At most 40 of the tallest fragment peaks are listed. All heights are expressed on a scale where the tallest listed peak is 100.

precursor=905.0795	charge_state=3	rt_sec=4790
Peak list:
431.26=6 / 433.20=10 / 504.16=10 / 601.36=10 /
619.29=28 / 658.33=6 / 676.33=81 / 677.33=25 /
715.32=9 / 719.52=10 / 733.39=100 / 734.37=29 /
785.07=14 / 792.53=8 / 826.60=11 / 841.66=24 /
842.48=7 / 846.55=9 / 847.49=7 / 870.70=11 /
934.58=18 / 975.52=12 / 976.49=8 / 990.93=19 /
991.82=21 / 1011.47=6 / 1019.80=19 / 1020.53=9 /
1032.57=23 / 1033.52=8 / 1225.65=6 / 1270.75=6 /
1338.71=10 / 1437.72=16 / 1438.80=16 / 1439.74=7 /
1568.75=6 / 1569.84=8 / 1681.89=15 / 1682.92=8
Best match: YFEEDPETDVIVMIGEIGGDAEER (secure, 99%)
Modifications: none; Formula: C117H177N27O45S; Precursor error: +2.0 ppm; Backbone bonds with an ion: 13 of 23; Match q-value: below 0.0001; From protein: Succinate--CoA ligase [ADP-forming] subunit alpha (sucD, U1EX27); Protein's organism: Cutibacterium granulosum; Measured neutral mass: 2712.217 Da
Ions assigned: 433.20 is y3; 504.16 is y4; 601.36 is y5-H2O; 619.29 is y5; 658.33 is y6-H2O; 676.33 is y6; 677.33 is y6 isotope; 715.32 is y7-H2O; 719.52 is b12 2+; 733.39 is y7; 734.37 is y7 isotope; 785.07 is b13 2+; 841.66 is b14 2+; 846.55 is y8; 934.58 is b16 2+; 975.52 is y9; 976.49 is y9 isotope; 990.93 is b17 2+; 1011.47 is b8; 1019.80 is b18 2+; 1032.57 is y10; 1033.52 is y10 isotope; 1225.65 is b10; 1338.71 is b11; 1437.72 is b12; 1438.80 is b12 isotope; 1568.75 is b13; 1569.84 is y15-H2O; 1681.89 is b14; 1682.92 is b14 isotope

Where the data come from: The sample comes from Cutibacterium granulosum DSM 20700. Enzyme: trypsin. Which instrument and fragmentation? Orbitrap Fusion Lumos and CID. Fragments were measured at unit resolution, so match them within 0.5 m/z.